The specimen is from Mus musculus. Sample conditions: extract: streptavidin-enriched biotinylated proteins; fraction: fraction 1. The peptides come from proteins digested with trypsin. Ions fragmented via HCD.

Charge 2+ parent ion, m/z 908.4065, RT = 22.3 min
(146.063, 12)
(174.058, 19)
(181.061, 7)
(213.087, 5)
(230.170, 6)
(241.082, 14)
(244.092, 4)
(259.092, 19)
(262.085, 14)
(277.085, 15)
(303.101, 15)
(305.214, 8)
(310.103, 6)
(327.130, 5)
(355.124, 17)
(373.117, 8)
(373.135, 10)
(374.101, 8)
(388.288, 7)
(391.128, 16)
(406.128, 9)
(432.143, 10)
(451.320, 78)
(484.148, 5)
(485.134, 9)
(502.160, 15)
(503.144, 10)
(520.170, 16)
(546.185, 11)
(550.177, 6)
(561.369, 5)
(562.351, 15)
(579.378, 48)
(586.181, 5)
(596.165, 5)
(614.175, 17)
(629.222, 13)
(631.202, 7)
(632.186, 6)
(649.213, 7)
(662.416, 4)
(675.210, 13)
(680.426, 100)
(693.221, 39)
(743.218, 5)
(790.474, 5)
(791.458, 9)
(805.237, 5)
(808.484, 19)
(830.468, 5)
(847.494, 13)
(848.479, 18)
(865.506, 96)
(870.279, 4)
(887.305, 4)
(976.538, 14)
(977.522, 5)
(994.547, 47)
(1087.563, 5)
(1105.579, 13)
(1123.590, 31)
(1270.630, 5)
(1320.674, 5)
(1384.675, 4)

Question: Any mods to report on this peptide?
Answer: Yes, acetylation on the N-terminus, oxidation on M5 and a TMTpro tag on K12.

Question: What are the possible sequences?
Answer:
#1 [Acetyl]-MEENM[Oxidation]EEGQTQK[TMTpro] | almost certain, 99%

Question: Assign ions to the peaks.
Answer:
  680.426 y3
  865.506 y5
  451.320 y1
  579.378 y2
  994.547 y6
  693.221 b5
  1123.590 y7
  808.484 y4
  174.058 b1
  259.092 EE internal
  848.479 y5-17
  355.124 EEN-18 internal
  520.170 EENM[Oxidation] internal
  391.128 ENM[Oxidation] internal
  562.351 y2-17
  303.101 b2
  277.085 M[Oxidation]E internal
  976.538 y6-18
  241.082 EE-18 internal
  262.085 NM[Oxidation] internal
  675.210 b5-18
  847.494 y5-18
  1105.579 y7-18
  629.222 b5-64
  146.063 a1
  546.185 b4
  432.143 b3
  373.135 EEN internal
  791.458 y4-17
  406.128 M[Oxidation]EE internal
  373.117 ENM[Oxidation]-18 internal
  305.214 tag ion
  790.474 y4-18
  561.369 y2-18
  977.522 y6-17
  1270.630 y8
  805.237 b6-17
  1320.674 y9-64
  662.416 y3-18
  887.305 b7-64
  244.092 EN internal
  1384.675 y9